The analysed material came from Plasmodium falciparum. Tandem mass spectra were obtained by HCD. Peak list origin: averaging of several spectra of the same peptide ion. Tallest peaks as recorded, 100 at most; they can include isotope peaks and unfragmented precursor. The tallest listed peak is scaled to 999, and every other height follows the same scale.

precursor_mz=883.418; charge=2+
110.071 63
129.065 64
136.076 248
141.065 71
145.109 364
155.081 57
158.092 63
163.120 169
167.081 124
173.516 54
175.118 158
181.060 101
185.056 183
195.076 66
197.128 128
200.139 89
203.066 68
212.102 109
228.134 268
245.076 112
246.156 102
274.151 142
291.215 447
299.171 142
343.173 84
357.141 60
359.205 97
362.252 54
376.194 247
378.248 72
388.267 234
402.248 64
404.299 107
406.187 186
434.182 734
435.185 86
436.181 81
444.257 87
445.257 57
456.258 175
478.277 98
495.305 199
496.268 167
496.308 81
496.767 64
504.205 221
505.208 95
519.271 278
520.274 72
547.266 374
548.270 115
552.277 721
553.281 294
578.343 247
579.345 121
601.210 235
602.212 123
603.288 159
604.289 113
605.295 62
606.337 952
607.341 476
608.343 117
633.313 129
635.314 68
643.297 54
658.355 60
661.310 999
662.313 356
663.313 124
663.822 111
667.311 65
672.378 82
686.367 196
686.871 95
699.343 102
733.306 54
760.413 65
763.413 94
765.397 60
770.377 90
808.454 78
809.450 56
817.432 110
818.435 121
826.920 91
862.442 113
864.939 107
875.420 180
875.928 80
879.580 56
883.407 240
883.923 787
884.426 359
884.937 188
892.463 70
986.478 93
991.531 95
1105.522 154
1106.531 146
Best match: [iTRAQ4plex]-EC[Carbamidomethyl]INPNINDYVDR (confident, 99%)
Modified residues: an iTRAQ 4-plex tag on the N-terminus and carbamidomethylation on C2; Formula: C71[13C]3H116N21[15N]O26S; Share of listed intensity explained: 36%; Bond coverage: 6 of 12; Order not fixed by the main ion series: P5-D9, Y10-D12
Ions assigned: 661.310 b4+; 434.182 b2+; 552.277 y4+; 547.266 b3+; 145.109 intact tag; 662.313 b4+ isotope; 553.281 y4+ isotope; 519.271 a3+; 136.076 Y immonium; 883.407 parent++; 406.187 a2+; 175.118 y1+; 1105.522 y9+; 1106.531 y9+ isotope; 274.151 b1+; 633.313 a4+; 663.313 b4+ 2nd isotope; 548.270 b3+ isotope; 246.156 a1+; 435.185 b2+ isotope; 520.274 a3+ isotope; 158.092 y1-NH3+; 643.297 b4-H2O+